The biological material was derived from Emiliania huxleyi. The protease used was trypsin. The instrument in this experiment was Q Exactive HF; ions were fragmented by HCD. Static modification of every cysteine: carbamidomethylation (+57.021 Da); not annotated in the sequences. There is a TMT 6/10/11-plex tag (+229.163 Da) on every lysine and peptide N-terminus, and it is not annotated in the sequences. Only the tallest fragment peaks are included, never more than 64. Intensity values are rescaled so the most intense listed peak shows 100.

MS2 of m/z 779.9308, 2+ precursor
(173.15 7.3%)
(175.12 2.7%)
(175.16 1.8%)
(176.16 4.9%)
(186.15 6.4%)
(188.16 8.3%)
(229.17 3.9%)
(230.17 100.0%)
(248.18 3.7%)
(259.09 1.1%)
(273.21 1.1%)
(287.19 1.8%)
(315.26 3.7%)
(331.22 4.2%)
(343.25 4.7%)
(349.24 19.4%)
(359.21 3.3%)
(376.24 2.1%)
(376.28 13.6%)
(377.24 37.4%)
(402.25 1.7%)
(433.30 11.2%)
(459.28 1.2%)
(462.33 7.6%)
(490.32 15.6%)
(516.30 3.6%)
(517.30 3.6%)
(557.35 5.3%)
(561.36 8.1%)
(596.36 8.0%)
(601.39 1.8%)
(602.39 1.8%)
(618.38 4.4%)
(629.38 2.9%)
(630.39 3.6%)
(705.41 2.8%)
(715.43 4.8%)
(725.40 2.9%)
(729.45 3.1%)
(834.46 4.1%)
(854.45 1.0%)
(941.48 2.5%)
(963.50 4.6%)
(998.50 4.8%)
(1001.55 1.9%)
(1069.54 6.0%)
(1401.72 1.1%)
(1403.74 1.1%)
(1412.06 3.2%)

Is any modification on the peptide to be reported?
No modifications to list.

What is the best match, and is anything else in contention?
FIAGSEEYGK
ID confidence: 99%
Could also be: n/a

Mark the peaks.
230.17 intact tag, 259.09 internal EE, 349.24 a1+, 376.28 y1+, 377.24 b1+, 433.30 y2+, 462.33 a2+, 490.32 b2+, 561.36 b3+, 596.36 y3+, 618.38 b4+, 705.41 b5+, 725.40 y4+, 834.46 b6+, 854.45 y5+, 941.48 y6+, 963.50 b7+, 998.50 y7+, 1069.54 y8+